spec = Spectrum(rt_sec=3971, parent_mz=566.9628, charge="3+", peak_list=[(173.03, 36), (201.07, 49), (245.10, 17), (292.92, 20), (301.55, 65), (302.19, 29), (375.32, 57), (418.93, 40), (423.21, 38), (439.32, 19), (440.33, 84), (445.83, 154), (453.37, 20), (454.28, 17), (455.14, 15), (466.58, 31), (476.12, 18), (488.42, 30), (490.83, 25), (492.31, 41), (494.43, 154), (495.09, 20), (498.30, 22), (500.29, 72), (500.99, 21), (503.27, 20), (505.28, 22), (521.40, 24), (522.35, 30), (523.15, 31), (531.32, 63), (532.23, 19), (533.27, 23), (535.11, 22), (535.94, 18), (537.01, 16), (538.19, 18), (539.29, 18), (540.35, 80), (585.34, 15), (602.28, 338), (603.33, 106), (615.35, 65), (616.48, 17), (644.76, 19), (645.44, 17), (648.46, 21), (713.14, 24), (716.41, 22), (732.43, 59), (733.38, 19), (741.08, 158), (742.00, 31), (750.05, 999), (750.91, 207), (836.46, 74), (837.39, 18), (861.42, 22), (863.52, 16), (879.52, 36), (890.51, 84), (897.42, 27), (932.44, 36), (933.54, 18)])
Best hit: TVPLGFTFSFPTEQK, 0.99
Mods: none
Elemental formula: C81H119N17O23
Monoisotopic mass: 1697.8665 Da
Mass error: +0.1 ppm
Bond coverage: 7 of 14
Source protein: Phosphotransferase (TCDM_04644, V5BQ43)
Residues: 153-167
Stretches of unproven order: T1-V2, P3-F6, S9-F10, E13-K15
Interpreted peaks: 505.28 is y4, 602.28 is y5 +P, 836.46 is y7 +SF, 418.93 is y7 2+, 492.31 is y8 2+ +F, 750.05 is y13 2+, 201.07 is b2 +TV, 615.35 is b6, 716.41 is b7 +T, 648.46 is b12 2+, 741.08 is y13-H2O 2+, 932.44 is b9-H2O, 173.03 is a2, 440.33 is a5, 603.33 is y5 isotope, 616.48 is b6 isotope, 837.39 is y7 isotope, 933.54 is b9-H2O isotope

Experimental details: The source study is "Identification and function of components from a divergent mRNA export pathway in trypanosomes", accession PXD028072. The sample material stems from Trypanosoma cruzi Dm28c. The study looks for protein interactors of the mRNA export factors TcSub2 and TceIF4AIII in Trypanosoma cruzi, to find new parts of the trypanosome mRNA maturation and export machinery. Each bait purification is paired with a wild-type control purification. Experimental condition: strain: Dm28c; genotype: wild type. Proteolytic enzyme: trypsin. The mass spectrometer used for acquisition was LTQ Orbitrap XL ETD. Fragment tolerance: 0.5 m/z.